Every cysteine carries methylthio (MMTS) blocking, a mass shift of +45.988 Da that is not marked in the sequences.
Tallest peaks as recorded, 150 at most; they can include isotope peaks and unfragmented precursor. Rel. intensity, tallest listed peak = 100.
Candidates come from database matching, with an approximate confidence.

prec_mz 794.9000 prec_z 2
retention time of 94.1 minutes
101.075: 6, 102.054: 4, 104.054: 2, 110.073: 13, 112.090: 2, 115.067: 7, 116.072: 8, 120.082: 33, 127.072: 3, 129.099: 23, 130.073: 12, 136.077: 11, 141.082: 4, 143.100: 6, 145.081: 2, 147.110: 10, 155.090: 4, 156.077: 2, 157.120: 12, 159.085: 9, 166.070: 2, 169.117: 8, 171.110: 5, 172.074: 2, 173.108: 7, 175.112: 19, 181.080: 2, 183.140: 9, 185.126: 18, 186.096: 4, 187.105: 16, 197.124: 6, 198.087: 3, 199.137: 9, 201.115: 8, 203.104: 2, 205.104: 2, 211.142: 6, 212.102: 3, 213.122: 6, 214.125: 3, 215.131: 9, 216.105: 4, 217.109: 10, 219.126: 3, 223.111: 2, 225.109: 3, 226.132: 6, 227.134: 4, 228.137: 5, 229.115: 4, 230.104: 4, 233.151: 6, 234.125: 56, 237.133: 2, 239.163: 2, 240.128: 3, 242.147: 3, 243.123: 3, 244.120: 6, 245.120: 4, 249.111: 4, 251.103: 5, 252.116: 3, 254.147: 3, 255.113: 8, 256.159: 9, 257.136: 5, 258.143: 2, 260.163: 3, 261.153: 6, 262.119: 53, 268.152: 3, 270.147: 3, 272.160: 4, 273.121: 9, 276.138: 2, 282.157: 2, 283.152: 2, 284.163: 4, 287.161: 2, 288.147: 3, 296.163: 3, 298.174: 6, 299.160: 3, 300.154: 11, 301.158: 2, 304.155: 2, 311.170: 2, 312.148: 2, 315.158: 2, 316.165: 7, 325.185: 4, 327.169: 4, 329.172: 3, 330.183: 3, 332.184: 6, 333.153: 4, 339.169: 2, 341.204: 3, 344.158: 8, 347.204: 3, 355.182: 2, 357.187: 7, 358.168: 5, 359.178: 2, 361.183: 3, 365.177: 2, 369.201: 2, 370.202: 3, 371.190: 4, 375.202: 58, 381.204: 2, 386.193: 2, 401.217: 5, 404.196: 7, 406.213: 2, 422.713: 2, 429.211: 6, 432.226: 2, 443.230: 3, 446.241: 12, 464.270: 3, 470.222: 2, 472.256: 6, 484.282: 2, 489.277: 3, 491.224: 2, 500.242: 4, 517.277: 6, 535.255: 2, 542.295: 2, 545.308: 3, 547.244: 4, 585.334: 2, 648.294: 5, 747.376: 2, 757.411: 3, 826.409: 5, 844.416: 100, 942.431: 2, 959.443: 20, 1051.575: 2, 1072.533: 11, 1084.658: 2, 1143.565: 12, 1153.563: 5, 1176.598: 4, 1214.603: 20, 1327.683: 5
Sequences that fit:
1) NFIAALDPVTGDAER	0.99
Calculated monoisotopic mass: 1587.7893 Da
Error: -2.4 ppm
Cleavages seen: 9 of 14
Organism: Solanum tuberosum
Neutral mass: 1587.785 Da
Residues whose order the peaks leave open: N1-F2, P8-V9, G11-D12, A13-R15
Explained peaks: 102.054: E immonium | 120.082: F immonium | 234.125: a2 | 258.143: int VTG | 262.119: b2 | 298.174: int PVT | 300.154: int ALD | 301.158: int ALD isotope | 347.204: a3 | 357.187: b3-H2O | 358.168: y3-NH3 | 365.177: y7-H2O^2 | 371.190: int AALD | 375.202: b3 | 422.713: y8^2 | 429.211: b4-NH3 | 446.241: b4 | 470.222: int PVTGD | 517.277: b5 | 547.244: y5 | 648.294: y6 | 826.409: y8-H2O | 844.416: y8 | 959.443: y9 | 1072.533: y10 | 1143.565: y11 | 1214.603: b12 | 1327.683: y13

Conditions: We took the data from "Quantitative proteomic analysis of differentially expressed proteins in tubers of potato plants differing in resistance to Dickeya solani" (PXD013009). The material is from Solanum tuberosum. Conditions of this sample: material: tuber tissue. The digesting enzyme was trypsin. Run on Q Exactive.